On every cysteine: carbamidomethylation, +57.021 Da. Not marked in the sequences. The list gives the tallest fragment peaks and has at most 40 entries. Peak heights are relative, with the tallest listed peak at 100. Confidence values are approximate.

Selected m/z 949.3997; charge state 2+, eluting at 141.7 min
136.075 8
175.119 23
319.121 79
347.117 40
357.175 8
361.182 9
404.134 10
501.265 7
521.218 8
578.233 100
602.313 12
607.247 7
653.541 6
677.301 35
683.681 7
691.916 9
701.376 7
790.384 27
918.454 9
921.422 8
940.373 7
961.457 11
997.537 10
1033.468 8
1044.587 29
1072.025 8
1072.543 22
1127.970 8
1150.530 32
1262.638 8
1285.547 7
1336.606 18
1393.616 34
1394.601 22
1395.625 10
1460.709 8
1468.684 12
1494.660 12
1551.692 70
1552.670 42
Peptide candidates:
  CWGTGGETQMLVGCADR (0.99)
Mods: only the fixed ones
Chemical formula: C76H120N24O27S3
Calculated monoisotopic mass: 1896.7917 Da
Matched intensity: 63%
Species: Homo sapiens
Measured neutral mass: 1896.785 Da
Order not fixed by the main ion series: C1-W2, G6-E7, T8-Q9, A15-D16
Fragment annotation:
175.119 → y1
361.182 → y3
521.218 → y4
578.233 → y5
677.301 → y6
790.384 → y7
921.422 → y8
1150.530 → y10
1336.606 → y12
1393.616 → y13
1494.660 → y14
1551.692 → y15
347.117 → b2
404.134 → b3
319.121 → a2

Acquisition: The sample was sourced from Homo sapiens. Experimental condition: strain: K562; treatment: none (nuclear proteome); extract: nuclear extract, FASP digest; method: label-free, SAX fractionation; fraction: SAX pH 8. MS2 fragmentation method: HCD.